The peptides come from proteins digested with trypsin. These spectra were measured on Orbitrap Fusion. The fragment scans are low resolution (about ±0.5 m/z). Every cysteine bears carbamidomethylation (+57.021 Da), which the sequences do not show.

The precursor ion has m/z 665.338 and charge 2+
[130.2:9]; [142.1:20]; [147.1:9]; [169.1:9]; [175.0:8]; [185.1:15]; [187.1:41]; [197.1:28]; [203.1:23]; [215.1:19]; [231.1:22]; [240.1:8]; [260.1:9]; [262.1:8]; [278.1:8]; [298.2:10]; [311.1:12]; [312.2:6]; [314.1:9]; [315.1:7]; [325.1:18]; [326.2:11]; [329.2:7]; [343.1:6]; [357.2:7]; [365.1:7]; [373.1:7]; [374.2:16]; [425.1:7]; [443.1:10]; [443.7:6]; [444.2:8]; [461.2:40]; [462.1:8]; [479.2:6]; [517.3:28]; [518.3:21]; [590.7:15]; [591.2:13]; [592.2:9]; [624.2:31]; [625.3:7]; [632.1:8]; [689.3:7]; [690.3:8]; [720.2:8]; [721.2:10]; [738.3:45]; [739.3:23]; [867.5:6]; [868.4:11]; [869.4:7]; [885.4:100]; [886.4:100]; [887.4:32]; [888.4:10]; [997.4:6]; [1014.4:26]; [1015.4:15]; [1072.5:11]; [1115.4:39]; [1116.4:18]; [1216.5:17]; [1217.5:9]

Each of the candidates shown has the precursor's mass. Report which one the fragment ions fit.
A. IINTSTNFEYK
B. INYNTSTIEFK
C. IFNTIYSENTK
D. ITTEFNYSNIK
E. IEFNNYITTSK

D; ITTEFNYSNIK.

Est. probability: 99%
Ions assigned:
y(7): 885.4
y(6): 738.3
a(2): 187.1
y(4): 461.2
y(9): 1115.4
y(5): 624.2
b(2)-H2O: 197.1
y(8): 1014.4
y(6) isotope: 739.3
b(2): 215.1
y(9) isotope: 1116.4
y(10): 1216.5
y(3): 374.2
y(8) isotope: 1015.4
y(7)-NH3: 868.4
b(3)-H2O: 298.2
y(1): 147.1
y(10) isotope: 1217.5
y(2): 260.1
y(4) isotope: 462.1
y(5) isotope: 625.3
b(6)-NH3: 689.3
b(7): 869.4
y(3)-NH3: 357.2
y(8)-NH3: 997.4
y(7)-H2O: 867.5
y(7)++: 443.7